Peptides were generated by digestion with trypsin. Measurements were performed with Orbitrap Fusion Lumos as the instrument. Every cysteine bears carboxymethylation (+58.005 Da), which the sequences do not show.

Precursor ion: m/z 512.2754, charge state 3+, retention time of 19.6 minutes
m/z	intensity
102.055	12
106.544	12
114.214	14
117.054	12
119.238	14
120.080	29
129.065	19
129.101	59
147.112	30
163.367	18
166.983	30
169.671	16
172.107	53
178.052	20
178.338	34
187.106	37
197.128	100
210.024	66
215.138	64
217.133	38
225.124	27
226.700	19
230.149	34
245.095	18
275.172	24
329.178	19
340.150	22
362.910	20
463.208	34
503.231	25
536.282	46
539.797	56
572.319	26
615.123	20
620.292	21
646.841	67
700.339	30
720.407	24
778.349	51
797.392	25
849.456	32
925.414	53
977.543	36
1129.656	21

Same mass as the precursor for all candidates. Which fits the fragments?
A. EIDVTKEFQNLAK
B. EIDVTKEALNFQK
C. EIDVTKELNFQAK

B
Matching b and y ions: 6 for A, 8 for B and 6 for C.

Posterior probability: 0.99
Ions assigned: 102.055 (a1), 120.080 (imm F), 129.101 (y1-H2O), 147.112 (y1), 215.138 (a2), 225.124 (b2-H2O), 275.172 (y2), 340.150 (b3-H2O), 536.282 (y4), 539.797 (y9(2+)), 646.841 (y11(2+)), 720.407 (y6), 797.392 (b7-H2O), 849.456 (y7), 977.543 (y8)